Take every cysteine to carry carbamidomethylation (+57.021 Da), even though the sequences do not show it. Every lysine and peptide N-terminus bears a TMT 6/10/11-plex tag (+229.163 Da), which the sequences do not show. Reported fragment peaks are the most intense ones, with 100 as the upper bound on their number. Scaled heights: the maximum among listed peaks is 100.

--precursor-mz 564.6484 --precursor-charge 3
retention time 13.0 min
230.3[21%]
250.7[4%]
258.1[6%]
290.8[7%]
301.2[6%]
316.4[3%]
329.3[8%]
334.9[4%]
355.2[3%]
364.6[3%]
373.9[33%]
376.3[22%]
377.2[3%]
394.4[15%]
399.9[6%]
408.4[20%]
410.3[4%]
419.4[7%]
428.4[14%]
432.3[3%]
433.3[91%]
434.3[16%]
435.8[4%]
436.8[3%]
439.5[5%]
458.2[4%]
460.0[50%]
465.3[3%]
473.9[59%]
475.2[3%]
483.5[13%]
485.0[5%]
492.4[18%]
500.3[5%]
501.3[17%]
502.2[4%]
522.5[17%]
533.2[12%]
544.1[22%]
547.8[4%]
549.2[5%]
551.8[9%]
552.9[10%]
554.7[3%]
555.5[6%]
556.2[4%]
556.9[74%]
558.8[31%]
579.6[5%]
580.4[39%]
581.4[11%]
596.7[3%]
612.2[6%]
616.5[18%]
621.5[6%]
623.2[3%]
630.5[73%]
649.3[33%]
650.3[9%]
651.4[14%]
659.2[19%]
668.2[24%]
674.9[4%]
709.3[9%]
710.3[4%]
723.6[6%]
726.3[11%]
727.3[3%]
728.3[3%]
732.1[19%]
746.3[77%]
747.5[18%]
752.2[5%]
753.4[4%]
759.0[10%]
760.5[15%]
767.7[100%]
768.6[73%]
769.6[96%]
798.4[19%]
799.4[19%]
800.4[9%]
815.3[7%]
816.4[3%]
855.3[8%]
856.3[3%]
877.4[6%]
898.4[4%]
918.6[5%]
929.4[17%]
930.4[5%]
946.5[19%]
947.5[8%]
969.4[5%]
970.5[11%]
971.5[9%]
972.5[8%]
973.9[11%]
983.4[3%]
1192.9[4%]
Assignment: NRPAFMPSEGK
P(correct): 99%
Modifications: only the fixed ones | Matched intensity: 43% | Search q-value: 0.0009
Annotation:
y2: 433.3
y5: 746.3
b8-H2O 2+: 556.9
b9 2+: 630.5
b6 2+: 473.9
y5 2+: 373.9
y4: 649.3
precursor-H2O 3+: 558.8
y1: 376.3
b5 2+: 408.4
b10 2+: 659.2
b5-NH3: 798.4
b6: 946.5
y5 isotope: 747.5
b6-NH3: 929.4
b7 2+: 522.5
y2 isotope: 434.3
b4-NH3: 651.4
y4 isotope: 650.3
b6 isotope: 947.5
y6: 877.4
b6-NH3 isotope: 930.4
b2: 500.3
y10 2+: 674.9
y1 isotope: 377.2

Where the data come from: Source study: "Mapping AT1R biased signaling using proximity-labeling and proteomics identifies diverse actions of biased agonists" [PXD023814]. The sample material stems from Homo sapiens. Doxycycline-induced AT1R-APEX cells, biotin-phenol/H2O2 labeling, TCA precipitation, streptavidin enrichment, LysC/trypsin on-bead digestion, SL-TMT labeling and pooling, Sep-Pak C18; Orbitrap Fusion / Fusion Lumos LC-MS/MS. Sample details: material: cells (streptavidin-enriched proximity-labeled proteins); genotype: doxycycline-inducible AT1R-APEX overexpression; extract: biotin-streptavidin enrichment; method: TMT multiplexed labeling, Orbitrap. The digestion used trypsin. Fragmentation | CID. Fragment masses are of low resolution, good to about 0.5 m/z.